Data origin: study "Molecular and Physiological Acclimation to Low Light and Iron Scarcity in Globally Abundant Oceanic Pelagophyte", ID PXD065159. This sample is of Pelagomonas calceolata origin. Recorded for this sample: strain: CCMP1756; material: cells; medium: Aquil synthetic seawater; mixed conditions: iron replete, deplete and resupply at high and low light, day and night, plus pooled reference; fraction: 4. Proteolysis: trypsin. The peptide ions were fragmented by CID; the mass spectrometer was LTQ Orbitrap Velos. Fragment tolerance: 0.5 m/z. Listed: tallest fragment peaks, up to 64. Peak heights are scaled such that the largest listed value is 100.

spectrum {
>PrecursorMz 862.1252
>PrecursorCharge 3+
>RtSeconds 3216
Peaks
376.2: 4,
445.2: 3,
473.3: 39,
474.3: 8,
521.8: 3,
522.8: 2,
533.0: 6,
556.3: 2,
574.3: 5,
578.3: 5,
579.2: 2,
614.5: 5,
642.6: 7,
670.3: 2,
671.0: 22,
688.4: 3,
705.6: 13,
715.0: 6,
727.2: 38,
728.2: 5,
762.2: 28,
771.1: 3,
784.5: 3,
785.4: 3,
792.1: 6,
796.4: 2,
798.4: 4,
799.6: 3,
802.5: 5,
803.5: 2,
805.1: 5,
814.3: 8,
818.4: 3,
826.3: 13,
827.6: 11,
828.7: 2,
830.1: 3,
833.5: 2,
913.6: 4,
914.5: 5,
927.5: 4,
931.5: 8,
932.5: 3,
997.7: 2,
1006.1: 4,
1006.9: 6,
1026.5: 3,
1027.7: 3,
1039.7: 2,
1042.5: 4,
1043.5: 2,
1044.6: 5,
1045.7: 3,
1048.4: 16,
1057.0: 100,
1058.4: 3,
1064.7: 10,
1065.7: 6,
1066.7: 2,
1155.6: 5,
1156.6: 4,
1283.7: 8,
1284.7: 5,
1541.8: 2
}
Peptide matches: {"(tmt)-SQPNAAEDLQGSLIENNTPK(tmt)": "99%"}
PTMs: a TMT 6/10/11-plex tag on the N-terminus and a TMT 6/10/11-plex tag on K20
Calculated mass: 2583.3546 Da
Error: -0.3 ppm
Intensity explained: 59%
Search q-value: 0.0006
Protein match: Proline iminopeptidase (PECAL_3P22630, A0A8J2WY68)
Precursor neutral mass: 2583.354 Da
Fragment annotation: y1 376.2, b2 445.2, y2 473.3, y2 iso1 474.3, y3 574.3, b11^2 671.0, y4 688.4, b12-H2O^2 705.6, b13-H2O^2 762.2, y5-H2O 784.5, b6 798.4, y5 802.5, y5 iso1 803.5, b14-H2O^2 818.4, b14^2 827.6, y6-H2O 913.6, b7 927.5, y6 931.5, y6 iso1 932.5, b17^2 1006.1, y7-H2O 1026.5, b8 1042.5, b8 iso1 1043.5, y7 1044.6, y7 iso1 1045.7, b18^2 1057.0, b9 1155.6